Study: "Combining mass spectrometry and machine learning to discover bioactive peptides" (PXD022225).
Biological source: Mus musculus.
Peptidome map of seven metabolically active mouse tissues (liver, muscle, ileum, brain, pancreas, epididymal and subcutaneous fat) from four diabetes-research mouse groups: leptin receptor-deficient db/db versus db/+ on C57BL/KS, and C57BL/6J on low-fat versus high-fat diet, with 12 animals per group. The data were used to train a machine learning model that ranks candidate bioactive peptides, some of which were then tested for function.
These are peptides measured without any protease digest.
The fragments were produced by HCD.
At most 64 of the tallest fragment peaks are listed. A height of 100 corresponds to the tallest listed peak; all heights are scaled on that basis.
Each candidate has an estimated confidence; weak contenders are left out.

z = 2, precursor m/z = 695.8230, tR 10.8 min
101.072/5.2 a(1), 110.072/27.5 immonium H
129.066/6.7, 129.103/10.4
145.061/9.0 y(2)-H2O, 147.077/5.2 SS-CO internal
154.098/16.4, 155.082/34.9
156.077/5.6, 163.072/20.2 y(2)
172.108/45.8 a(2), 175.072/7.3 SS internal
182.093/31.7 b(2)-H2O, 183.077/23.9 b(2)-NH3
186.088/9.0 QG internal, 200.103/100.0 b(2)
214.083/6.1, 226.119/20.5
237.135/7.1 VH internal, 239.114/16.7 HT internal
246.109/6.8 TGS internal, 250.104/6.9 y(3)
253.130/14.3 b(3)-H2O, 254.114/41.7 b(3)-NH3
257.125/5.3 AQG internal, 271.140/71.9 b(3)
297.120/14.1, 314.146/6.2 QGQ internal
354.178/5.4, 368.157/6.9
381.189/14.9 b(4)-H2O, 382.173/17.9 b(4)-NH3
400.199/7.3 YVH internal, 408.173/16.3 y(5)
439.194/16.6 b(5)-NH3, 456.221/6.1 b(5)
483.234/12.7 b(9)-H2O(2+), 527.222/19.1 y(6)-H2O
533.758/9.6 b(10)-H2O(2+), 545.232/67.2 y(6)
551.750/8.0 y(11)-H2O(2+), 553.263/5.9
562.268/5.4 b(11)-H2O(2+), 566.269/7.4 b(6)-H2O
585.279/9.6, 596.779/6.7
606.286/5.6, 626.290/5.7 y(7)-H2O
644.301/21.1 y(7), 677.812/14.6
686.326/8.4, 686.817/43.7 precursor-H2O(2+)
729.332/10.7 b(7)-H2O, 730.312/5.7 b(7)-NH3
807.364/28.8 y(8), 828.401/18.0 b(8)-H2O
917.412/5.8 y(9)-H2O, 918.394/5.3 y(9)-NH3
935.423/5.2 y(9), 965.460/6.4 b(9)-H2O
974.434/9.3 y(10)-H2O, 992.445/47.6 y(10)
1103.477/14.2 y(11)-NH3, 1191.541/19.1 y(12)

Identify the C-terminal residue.
Glycine, G.

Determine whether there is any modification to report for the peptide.
Nope.

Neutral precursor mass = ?
1389.631 Da, where the mass equals 2 times (m/z − 1.00728).

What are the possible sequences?
QAAQGQYVHTGSSG
Confidence in the match: very high, 99%

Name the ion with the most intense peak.
The signal at m/z 200.103 is annotated b(2): the first 2 residues (QA), charge 1+.

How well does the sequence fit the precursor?
The calculated m/z is 695.8209, so the error is +3.0 ppm.